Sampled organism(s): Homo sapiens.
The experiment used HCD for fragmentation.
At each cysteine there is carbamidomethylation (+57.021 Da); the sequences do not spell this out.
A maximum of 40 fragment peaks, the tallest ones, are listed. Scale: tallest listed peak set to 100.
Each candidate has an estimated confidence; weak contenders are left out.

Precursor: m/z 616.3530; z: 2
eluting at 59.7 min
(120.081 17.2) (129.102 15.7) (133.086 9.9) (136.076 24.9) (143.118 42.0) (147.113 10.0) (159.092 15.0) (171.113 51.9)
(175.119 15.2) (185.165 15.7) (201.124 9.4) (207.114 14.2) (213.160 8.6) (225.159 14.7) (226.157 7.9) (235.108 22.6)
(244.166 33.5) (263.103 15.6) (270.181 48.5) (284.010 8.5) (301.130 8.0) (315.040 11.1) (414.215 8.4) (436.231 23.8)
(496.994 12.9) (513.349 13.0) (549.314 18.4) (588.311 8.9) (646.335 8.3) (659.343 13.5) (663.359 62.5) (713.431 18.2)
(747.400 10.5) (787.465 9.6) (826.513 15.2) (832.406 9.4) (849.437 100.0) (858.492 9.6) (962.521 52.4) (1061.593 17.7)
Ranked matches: {"GIVLWNIFNR": "almost certain"}
Mods: none; Chemical formula: C59H90N16O13; Precursor error: +3.3 ppm; Bond coverage: 7 of 9; Source protein: Apoptosis-inducing factor 1, mitochondrial (AIFM1, O95831); Species: Homo sapiens
Assignments:
(120.081 17.2)[immonium F] (129.102 15.7)[?] (133.086 9.9)[?] (136.076 24.9)[?] (143.118 42.0)[a2] (147.113 10.0)[?] (159.092 15.0)[immonium W] (171.113 51.9)[b2]
(175.119 15.2)[y1] (185.165 15.7)[internal-IV-CO] (201.124 9.4)[?] (207.114 14.2)[?] (213.160 8.6)[internal-IV] (225.159 14.7)[?] (226.157 7.9)[?] (235.108 22.6)[?]
(244.166 33.5)[?] (263.103 15.6)[?] (270.181 48.5)[b3] (284.010 8.5)[?] (301.130 8.0)[internal-WN] (315.040 11.1)[?] (414.215 8.4)[internal-LWN] (436.231 23.8)[y3]
(496.994 12.9)[?] (513.349 13.0)[?] (549.314 18.4)[y4] (588.311 8.9)[?] (646.335 8.3)[y5-NH3] (659.343 13.5)[?] (663.359 62.5)[y5] (713.431 18.2)[?]
(747.400 10.5)[?] (787.465 9.6)[?] (826.513 15.2)[?] (832.406 9.4)[y6-NH3] (849.437 100.0)[y6] (858.492 9.6)[?] (962.521 52.4)[y7] (1061.593 17.7)[y8]